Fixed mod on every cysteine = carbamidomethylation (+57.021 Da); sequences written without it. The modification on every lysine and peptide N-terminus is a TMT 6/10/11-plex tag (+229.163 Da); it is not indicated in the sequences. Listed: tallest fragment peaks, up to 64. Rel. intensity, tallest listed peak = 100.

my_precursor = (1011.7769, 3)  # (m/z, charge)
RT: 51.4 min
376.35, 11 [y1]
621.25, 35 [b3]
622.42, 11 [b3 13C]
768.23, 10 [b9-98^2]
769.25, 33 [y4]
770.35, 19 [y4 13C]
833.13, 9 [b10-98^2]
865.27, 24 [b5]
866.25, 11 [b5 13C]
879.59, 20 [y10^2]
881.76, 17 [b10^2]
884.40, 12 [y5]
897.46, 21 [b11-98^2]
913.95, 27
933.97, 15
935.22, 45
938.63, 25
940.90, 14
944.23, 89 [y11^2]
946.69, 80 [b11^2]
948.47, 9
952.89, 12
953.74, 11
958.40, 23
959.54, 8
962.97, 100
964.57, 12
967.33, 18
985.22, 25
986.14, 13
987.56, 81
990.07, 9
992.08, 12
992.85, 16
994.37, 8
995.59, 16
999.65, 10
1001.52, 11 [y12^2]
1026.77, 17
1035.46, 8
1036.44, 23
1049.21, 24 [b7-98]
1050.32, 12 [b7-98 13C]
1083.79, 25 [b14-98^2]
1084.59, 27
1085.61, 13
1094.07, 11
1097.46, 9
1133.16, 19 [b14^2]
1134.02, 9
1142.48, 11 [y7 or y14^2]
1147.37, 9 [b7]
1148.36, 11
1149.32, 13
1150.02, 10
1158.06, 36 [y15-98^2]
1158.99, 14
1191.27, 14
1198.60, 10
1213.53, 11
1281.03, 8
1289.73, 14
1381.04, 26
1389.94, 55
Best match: EFDEDS[+79.9663]DEKEEEEDTYEK (high)
Molecular formula: C117[13C]12H193N23[15N]3O55P
Calculated mass: 3032.3156 Da
Mass error: -2.2 ppm
Explained intensity: 40%
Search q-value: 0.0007
Organism: Homo sapiens
Order taken from the database: E1-D3, E4-D5, K9-E10, T15-E17

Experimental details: Origin (species): Homo sapiens. Sample details: strain: HEK293T; material: cells; extract: phosphopeptide enrichment (Fe-NTA); fraction: 3. Cleavage enzyme: trypsin. Measured on Orbitrap Fusion Lumos (CID). Expect fragment mass errors of up to 0.5 m/z.